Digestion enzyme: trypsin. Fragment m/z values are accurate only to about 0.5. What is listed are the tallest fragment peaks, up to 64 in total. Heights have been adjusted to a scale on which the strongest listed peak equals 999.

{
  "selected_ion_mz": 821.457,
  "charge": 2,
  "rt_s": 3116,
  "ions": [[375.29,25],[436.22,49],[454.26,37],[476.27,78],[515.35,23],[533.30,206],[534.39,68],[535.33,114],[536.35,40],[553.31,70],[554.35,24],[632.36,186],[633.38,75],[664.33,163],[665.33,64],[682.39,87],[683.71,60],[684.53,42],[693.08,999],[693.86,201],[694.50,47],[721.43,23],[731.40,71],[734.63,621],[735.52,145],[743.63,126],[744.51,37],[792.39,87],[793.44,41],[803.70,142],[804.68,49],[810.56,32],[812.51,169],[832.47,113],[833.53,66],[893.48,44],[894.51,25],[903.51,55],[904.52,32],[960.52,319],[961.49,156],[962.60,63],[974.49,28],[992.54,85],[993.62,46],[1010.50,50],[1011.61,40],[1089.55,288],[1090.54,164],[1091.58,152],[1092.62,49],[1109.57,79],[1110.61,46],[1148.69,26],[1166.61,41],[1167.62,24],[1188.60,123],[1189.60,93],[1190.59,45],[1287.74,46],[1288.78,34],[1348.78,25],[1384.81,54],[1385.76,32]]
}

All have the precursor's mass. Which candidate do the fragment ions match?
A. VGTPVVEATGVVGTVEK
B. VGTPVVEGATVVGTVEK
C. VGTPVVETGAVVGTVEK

VGTPVVEGATVVGTVEK (B).

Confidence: 0.99
Explained peaks: 375.29 (y3), 436.22 (b5-H2O), 454.26 (b5), 476.27 (y4), 515.35 (y5-H2O), 533.30 (y5), 534.39 (y5 isotope), 535.33 (b6-H2O), 536.35 (b6-H2O isotope), 553.31 (b6), 554.35 (b6 isotope), 632.36 (y6), 633.38 (y6 isotope), 664.33 (b7-H2O), 682.39 (b7), 693.08 (y14^2+), 721.43 (b8-H2O), 731.40 (y7), 734.63 (y15-H2O^2+), 743.63 (y15^2+), 792.39 (b9-H2O), 793.44 (b9-H2O isotope), 810.56 (b9), 812.51 (p-H2O^2+), 832.47 (y8), 833.53 (y8 isotope), 893.48 (b10-H2O), 894.51 (b10-H2O isotope), 903.51 (y9), 904.52 (y9 isotope), 960.52 (y10), 961.49 (y10 isotope), 992.54 (b11-H2O), 993.62 (b11-H2O isotope), 1010.50 (b11), 1011.61 (b11 isotope), 1089.55 (y11), 1090.54 (y11 isotope), 1109.57 (b12), 1110.61 (b12 isotope), 1148.69 (b13-H2O), 1166.61 (b13), 1167.62 (b13 isotope), 1188.60 (y12), 1189.60 (y12 isotope), 1287.74 (y13), 1288.78 (y13 isotope), 1348.78 (b15-H2O), 1384.81 (y14), 1385.76 (y14 isotope)